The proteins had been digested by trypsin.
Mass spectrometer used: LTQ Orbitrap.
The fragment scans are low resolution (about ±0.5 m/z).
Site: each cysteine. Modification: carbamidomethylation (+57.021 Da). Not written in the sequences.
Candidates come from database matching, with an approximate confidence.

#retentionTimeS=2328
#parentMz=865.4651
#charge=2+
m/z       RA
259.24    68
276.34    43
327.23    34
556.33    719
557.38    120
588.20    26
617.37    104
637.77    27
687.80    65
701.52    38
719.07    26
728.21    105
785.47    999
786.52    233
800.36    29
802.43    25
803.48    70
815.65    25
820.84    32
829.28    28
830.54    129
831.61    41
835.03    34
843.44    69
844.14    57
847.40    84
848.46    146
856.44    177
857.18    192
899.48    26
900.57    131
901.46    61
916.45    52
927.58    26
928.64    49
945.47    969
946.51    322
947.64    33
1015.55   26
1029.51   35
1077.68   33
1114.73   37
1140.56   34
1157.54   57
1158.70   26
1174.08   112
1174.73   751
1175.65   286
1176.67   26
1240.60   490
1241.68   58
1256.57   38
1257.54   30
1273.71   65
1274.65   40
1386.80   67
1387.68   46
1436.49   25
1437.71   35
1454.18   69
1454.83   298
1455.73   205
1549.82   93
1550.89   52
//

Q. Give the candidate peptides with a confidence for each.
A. IR[+6.0201]PTVQEDGGDVIYR[+6.0201]
Match probability: 0.99

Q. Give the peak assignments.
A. 259.24 (b2-NH3); 276.34 (b2); 327.23 (y2-NH3); 556.33 (y4); 557.38 (y4 13C); 701.52 (b6); 728.21 (y6 or y13(2+)); 785.47 (y7); 786.52 (y7 13C); 802.43 (a7); 830.54 (b7); 831.61 (b7 13C); 856.44 (parent-H2O(2+)); 900.57 (y8); 901.46 (y8 13C); 927.58 (b8-H2O); 928.64 (b8-NH3); 945.47 (b8); 946.51 (b8 13C); 1029.51 (y9); 1140.56 (y10-NH3); 1174.73 (b11); 1175.65 (b11 13C); 1273.71 (b12); 1274.65 (b12 13C); 1386.80 (b13); 1387.68 (b13 13C); 1437.71 (y13-NH3); 1454.83 (y13); 1455.73 (y13 13C); 1549.82 (b14); 1550.89 (b14 13C)

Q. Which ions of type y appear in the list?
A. y4, y7, y8, y9 and y13.

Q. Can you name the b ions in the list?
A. b2, b6, b7, b8, b11, b12, b13 and b14.

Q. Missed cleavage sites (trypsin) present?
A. None.

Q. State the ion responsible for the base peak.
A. The peak at m/z 785.47 belongs to y7, i.e. the last 7 residues (GGDVIYR), charge 1+.